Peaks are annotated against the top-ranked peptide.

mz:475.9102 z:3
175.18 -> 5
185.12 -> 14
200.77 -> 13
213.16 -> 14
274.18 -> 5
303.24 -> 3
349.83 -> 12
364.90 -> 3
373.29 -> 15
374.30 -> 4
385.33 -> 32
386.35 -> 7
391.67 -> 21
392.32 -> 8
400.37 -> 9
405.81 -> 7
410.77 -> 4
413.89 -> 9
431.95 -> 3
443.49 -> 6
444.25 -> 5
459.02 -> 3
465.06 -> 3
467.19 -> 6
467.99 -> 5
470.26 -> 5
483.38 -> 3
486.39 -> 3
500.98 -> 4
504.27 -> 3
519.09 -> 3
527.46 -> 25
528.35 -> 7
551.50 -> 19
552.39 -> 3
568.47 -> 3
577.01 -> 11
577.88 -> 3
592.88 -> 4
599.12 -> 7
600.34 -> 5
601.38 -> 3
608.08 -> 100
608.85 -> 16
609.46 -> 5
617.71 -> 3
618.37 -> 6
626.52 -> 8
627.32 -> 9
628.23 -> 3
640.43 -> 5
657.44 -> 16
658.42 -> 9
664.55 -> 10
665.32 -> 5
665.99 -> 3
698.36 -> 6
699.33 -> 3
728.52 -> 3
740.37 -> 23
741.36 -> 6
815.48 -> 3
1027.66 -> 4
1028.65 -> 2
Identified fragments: y(1) = 175.18, y(2) = 274.18, b(7)++ = 349.83, y(7)++ = 364.90, y(3) = 373.29, y(3) isotope = 374.30, b(8)++ = 385.33, y(8)++ = 400.37, b(9)++ = 413.89, y(4) = 486.39, b(11)++ = 527.46, b(12)++ = 577.01, b(13)++ = 626.52, b(6) = 627.32, b(6) isotope = 628.23, y(6)-NH3 = 640.43, y(6) = 657.44, y(6) isotope = 658.42, b(7) = 698.36, b(7) isotope = 699.33, y(7) = 728.52
Sequence: HMASAEAAGNIVVR, probability 99%
Precursor error: -7.5 ppm
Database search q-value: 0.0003
From protein: Uncharacterized protein (CHLRE_02g111800v5, A0A2K3E312)
Species: Chlamydomonas reinhardtii
Order not shown by the fragments: H1-E6

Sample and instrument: Species sampled: Chlamydomonas reinhardtii. Sample conditions: run type: fraction series; strain: UTEX 2337 (cell wall-less); material: whole cells; extract: nuclear extract (CelLytic PN kit); method: size exclusion fractionation (BioSep-SEC-s4000), Orbitrap Fusion; fraction: 34. Protein digestion was performed with trypsin. Fragment masses are of low resolution, good to about 0.5 m/z.